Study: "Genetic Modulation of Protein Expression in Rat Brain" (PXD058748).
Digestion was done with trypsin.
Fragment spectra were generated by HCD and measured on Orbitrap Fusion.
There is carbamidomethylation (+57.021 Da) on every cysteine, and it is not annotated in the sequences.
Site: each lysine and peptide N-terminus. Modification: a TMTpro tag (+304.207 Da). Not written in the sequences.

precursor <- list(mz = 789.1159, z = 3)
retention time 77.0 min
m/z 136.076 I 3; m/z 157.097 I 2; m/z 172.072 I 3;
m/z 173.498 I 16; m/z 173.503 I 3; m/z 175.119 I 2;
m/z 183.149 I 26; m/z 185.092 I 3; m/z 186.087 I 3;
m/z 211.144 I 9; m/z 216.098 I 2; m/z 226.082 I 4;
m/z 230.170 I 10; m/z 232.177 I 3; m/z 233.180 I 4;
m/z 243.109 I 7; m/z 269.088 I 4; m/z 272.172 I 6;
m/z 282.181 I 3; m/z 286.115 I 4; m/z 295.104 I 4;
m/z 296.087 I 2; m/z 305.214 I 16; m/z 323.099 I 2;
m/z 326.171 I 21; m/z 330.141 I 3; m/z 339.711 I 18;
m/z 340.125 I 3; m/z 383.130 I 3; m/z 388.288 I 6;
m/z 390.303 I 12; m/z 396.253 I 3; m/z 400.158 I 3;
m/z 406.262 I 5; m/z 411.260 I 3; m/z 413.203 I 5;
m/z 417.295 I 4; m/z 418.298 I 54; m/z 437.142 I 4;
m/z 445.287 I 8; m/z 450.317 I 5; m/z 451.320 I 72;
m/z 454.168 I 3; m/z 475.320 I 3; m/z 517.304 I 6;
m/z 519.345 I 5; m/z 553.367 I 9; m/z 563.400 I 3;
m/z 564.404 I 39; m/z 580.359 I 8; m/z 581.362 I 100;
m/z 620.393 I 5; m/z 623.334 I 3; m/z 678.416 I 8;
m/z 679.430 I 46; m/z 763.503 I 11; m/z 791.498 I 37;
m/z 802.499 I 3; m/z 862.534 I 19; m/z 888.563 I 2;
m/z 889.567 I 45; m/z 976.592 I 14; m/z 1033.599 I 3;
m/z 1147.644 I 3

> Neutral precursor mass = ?
The neutral mass is 2364.326 Da, from (m/z − 1.00728) × 3.

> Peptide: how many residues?
16 residues long.

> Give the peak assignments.
y1 +K 451.320; y2 +I 564.404; y3 +D 679.430; y5 +PI 889.567; y5²⁺ 445.287; b1 +L 418.298; b2 +Y 581.362; b3 +P 678.416; b4 +I 791.498; b5 +A 862.534; b7 +NG 1033.599; b8 +N 1147.644; a1 390.303; a2 553.367; a4 763.503; SP-CO internal 157.097; NG internal 172.072; PI-CO internal 183.149; SP internal 185.092; AN internal 186.087; PI internal 211.144; QS internal 216.098; NQ internal 243.109; PIA internal 282.181; NGN internal 286.115; PID internal 326.171; NQS internal 330.141; NGNN internal 400.158; SPID internal 413.203; imm. Y 136.076; whole tag 305.214

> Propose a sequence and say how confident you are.
LYPIANGNNQSPIDIK - high

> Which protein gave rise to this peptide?
Carbonic anhydrase 1 (Ca1, B0BNN3), residues 20 to 35.

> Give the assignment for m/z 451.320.
The annotation at m/z 451.320 is y1, which stands for the last residue (K), charge 1+.

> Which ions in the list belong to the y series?
y1, y2, y3 and y5.